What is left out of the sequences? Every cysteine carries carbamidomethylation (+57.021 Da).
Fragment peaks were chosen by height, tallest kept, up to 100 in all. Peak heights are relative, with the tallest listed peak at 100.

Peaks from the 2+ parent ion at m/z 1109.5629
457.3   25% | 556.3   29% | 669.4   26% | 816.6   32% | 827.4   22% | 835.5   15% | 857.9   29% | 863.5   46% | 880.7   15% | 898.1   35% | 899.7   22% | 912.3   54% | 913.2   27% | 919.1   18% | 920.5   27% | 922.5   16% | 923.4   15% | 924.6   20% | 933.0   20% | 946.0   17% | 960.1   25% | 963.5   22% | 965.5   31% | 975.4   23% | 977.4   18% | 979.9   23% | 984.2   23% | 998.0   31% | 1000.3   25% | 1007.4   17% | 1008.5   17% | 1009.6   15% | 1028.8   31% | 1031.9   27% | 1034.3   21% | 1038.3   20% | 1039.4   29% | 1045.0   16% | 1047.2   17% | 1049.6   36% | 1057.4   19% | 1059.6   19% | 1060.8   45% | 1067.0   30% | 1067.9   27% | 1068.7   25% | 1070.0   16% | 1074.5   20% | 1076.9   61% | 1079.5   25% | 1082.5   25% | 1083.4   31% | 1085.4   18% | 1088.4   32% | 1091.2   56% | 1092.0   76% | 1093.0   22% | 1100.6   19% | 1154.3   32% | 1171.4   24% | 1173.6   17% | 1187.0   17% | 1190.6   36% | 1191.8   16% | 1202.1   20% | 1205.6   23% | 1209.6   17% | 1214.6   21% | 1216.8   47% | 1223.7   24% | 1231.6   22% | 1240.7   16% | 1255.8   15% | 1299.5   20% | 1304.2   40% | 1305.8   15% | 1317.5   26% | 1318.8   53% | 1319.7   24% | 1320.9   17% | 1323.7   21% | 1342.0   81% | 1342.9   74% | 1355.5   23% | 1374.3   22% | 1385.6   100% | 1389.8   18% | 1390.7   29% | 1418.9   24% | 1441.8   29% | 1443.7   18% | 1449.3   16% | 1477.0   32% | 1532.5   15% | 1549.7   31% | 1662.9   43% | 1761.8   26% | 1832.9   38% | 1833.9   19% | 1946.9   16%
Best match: AGELTAQELDNLM(ox)FIVANPR
Reliability: 0.75
Close rivals: AGELSAQELENLM(ox)FIVANPR (0.25)
The fragments do not clearly separate these candidates.
Fragment ions, taking the likeliest candidate: [(1076.9, "y(9)"), (1662.9, "b(15)"), (1832.9, "b(17)"), (1190.6, "y(10)"), (816.6, "y(7)"), (1549.7, "b(14)"), (556.3, "y(5)"), (669.4, "y(6)"), (1761.8, "b(16)"), (457.3, "y(4)"), (1418.9, "y(12)"), (963.5, "y(8)"), (924.6, "y(16)++"), (1100.6, "precursor-H2O++"), (1059.6, "y(9)-NH3"), (1833.9, "b(17) isotope"), (1173.6, "y(10)-NH3"), (1946.9, "b(18)"), (1191.8, "y(10) isotope"), (1255.8, "b(12)"), (1305.8, "y(11)")]

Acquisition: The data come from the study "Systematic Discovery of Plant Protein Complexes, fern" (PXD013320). Source organism: Ceratopteris richardii. The sample: run type: fraction series; material: frond extract; extract: native extract, size exclusion chromatography. Proteolysis was carried out with trypsin. Acquired on Orbitrap Fusion. MS2 resolution: low (0.5 m/z tolerance).